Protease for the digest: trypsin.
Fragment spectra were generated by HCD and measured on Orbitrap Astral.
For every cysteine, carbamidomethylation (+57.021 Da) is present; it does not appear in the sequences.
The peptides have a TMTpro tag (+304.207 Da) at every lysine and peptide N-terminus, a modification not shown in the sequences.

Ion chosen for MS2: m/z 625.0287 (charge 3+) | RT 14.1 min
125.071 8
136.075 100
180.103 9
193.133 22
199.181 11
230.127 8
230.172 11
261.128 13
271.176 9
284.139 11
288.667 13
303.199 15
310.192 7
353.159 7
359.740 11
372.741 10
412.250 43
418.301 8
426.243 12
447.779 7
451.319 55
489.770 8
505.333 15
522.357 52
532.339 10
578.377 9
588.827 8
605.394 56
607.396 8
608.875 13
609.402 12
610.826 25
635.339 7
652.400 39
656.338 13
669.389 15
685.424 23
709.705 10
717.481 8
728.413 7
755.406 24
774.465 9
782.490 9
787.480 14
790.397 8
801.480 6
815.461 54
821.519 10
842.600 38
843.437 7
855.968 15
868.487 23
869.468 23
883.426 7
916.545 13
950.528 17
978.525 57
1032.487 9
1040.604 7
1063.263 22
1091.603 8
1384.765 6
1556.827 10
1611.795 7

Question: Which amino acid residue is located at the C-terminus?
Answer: Lysine, K.

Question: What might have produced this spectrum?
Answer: {"LSFYYLIM[Oxidation]AK": "high"}

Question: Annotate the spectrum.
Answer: [(451.319, "y1"), (522.357, "y2"), (669.389, "y3"), (782.490, "y4"), (418.301, "b1"), (505.333, "b2"), (652.400, "b3"), (815.461, "b4"), (978.525, "b5"), (1091.603, "b6"), (605.394, "y3-CH4SO"), (950.528, "a5"), (136.075, "immonium Y")]

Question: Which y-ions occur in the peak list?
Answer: y1, y2, y3 and y4.

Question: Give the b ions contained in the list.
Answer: b1, b2, b3, b4, b5 and b6.